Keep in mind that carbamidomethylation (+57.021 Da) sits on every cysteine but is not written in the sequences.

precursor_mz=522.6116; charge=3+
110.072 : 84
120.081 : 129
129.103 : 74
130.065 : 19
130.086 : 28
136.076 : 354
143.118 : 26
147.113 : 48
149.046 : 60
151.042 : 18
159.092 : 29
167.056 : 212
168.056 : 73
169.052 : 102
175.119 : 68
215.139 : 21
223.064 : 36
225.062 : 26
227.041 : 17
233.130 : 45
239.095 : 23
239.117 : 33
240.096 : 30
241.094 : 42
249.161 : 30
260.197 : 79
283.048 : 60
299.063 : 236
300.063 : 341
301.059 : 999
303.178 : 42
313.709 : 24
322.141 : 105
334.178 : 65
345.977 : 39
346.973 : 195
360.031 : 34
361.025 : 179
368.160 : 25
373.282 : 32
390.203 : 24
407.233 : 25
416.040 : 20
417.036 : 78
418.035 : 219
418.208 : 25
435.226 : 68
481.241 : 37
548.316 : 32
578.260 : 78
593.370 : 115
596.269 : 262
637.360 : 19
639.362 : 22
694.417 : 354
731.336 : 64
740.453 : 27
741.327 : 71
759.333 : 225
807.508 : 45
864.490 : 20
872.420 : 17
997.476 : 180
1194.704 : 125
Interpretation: HTEIDYITGYLLK, probability 0.99
Mods: none | Monoisotopic mass: 1564.8137 Da | Intensity explained: 36% | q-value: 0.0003 | Precursor neutral mass: 1564.813 Da | Order taken from the database: H1-T2, G9-Y10
Identified fragments:
  110.072 Imm-H
  129.103 y1-H2O
  130.086 y1-NH3
  136.076 Imm-Y
  147.113 y1
  239.117 b2
  260.197 y2
  322.141 internal TGY
  334.178 internal GYL
  368.160 b3
  373.282 y3
  435.226 internal YITG
  481.241 b4
  578.260 b5-H2O
  593.370 y5
  596.269 b5
  694.417 y6
  731.336 a6
  741.327 b6-H2O
  759.333 b6
  807.508 y7
  872.420 b7

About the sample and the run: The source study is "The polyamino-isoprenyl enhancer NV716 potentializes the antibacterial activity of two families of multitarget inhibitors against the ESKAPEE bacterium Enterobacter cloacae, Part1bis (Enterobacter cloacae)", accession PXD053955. This one is from Enterobacter cloacae. Cells treated overnight with probe plus NV716 were bead-lysed, clicked to desthiobiotin-PEG3-azide and enriched on streptavidin. Proteins ran briefly into a NuPAGE gel and were trypsin digested. LC-MS/MS ran on a Q Exactive Plus with HCD, label-free quantification. Experimental condition: strain: ATCC 23355; material: cell lysate; extract: streptavidin enrichment of click-labelled proteins. Peptides were generated by digestion with trypsin. Which instrument? Q Exactive Plus. Charge deconvolution was applied to those fragments whose charge was readable.